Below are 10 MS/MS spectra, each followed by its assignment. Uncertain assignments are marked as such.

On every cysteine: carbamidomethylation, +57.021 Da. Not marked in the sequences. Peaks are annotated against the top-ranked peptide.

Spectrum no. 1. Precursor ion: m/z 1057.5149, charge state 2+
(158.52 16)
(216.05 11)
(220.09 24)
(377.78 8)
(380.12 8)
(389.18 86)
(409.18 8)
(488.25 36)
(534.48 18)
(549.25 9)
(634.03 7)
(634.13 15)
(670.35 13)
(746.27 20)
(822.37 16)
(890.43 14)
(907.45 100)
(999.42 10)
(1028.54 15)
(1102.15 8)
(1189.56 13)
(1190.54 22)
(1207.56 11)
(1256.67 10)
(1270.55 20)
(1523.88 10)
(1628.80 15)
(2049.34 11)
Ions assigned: none made
Likeliest peptide: no confident match

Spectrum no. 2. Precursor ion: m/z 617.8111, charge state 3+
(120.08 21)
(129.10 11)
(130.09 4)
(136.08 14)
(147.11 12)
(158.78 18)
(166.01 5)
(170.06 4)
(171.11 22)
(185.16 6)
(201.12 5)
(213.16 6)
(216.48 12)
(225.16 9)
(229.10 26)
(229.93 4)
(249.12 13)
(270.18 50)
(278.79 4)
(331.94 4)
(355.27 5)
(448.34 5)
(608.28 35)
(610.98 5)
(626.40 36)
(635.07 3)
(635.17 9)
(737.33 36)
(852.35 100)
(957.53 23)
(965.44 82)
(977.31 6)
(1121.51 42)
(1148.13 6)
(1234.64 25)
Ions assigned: none made
Likeliest peptide: unassigned

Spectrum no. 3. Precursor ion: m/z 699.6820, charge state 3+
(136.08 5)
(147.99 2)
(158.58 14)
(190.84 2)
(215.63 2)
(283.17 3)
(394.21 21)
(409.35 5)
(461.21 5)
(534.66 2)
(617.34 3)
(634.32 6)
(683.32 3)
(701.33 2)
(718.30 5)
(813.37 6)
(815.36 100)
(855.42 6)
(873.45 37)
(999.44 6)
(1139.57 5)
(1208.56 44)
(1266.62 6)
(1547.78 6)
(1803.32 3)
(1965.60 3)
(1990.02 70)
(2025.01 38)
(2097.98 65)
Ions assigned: none made
Likeliest peptide: unassigned

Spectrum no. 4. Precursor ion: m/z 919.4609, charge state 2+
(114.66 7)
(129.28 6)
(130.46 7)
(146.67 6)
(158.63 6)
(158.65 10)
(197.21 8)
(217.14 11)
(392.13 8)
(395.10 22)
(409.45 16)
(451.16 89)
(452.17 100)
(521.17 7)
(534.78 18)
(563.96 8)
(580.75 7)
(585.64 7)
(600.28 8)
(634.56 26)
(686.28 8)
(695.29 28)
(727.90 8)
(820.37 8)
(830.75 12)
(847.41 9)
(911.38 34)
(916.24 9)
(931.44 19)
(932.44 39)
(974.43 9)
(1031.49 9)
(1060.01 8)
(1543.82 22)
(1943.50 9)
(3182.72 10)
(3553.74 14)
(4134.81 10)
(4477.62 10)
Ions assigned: none made
Likeliest peptide: no confident match

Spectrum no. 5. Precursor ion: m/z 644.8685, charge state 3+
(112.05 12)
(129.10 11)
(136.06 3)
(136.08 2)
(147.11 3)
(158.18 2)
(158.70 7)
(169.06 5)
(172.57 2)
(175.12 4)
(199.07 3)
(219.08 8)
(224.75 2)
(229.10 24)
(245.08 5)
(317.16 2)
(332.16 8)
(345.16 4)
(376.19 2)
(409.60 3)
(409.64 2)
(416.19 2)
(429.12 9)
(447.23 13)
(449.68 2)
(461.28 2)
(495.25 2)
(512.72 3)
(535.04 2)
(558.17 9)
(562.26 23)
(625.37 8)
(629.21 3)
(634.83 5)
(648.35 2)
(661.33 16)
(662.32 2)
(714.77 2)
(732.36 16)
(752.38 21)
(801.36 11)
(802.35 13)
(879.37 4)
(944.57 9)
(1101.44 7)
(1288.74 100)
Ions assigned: none made
Likeliest peptide: unknown

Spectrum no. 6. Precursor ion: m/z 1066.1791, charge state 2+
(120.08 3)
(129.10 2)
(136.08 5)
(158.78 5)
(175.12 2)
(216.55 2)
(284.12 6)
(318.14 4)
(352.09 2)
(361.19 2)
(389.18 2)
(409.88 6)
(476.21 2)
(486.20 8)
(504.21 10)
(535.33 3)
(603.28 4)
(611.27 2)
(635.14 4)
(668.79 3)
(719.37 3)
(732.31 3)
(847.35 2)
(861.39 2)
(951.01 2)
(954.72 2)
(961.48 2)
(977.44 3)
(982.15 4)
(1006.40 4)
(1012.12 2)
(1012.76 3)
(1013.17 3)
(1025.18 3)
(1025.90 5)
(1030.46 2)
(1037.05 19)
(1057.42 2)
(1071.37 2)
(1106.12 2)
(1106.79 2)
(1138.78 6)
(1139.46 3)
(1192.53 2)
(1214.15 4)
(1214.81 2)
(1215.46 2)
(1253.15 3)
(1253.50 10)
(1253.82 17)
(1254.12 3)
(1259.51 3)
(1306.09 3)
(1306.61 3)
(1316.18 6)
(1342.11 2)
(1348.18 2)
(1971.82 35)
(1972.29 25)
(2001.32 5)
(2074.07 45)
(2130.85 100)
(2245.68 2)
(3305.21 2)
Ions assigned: none made
Likeliest peptide: no confident match

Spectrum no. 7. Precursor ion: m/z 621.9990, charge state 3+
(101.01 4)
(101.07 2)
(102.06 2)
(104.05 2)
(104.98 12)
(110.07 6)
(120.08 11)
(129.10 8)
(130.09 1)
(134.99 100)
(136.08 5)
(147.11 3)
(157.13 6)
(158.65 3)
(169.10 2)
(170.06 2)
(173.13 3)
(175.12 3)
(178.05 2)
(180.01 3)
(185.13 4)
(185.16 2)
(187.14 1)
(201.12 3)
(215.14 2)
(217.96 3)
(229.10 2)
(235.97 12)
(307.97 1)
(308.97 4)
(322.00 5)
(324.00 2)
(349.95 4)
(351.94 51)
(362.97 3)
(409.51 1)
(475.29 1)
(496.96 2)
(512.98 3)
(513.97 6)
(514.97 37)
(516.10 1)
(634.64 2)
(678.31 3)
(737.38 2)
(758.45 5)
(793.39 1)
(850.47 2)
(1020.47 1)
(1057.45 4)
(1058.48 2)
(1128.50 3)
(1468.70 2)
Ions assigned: none made
Likeliest peptide: unknown

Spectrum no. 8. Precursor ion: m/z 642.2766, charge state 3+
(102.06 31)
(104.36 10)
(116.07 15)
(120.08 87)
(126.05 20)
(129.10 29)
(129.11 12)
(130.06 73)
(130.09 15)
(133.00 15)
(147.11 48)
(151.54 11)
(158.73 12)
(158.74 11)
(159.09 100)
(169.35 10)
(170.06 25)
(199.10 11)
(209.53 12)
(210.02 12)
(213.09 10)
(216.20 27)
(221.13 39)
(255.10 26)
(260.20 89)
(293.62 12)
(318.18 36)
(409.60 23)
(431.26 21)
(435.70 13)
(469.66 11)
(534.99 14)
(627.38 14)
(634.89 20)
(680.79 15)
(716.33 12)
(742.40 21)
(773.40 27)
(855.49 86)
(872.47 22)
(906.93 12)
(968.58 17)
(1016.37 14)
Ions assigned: none made
Likeliest peptide: none found

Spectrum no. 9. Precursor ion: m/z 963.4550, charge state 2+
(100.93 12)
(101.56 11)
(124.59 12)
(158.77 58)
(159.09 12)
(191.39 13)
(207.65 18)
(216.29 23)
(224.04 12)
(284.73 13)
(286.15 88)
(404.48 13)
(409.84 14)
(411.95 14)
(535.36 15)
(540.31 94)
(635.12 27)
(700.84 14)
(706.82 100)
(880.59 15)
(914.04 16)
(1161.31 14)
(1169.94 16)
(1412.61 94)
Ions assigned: none made
Likeliest peptide: unassigned

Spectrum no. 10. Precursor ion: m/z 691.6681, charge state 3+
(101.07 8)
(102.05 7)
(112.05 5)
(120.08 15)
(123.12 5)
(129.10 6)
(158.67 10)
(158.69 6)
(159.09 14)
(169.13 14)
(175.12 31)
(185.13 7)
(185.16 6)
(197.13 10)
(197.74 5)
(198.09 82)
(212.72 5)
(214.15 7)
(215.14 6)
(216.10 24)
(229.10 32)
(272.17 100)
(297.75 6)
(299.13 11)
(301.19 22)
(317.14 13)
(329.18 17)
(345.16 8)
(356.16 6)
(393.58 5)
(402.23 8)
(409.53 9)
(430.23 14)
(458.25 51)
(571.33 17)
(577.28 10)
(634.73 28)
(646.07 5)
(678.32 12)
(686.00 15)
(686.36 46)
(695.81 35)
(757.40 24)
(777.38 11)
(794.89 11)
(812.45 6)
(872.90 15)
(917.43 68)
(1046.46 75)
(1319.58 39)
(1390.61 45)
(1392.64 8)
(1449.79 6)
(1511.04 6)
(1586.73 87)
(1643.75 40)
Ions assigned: none made
Likeliest peptide: no reliable match

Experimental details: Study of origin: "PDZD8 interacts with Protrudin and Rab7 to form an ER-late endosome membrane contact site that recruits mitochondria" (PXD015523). The sample analysed here came from Homo sapiens. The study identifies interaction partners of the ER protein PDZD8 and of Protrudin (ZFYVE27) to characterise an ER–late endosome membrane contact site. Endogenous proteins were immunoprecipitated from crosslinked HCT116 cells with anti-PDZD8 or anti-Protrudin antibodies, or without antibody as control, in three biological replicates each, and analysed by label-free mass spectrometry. Protein digestion was performed with trypsin. The mass spectrometer was Q Exactive Plus. The peak lists were processed by MaxQuant, which moves fragments of known charge to their 1+ m/z.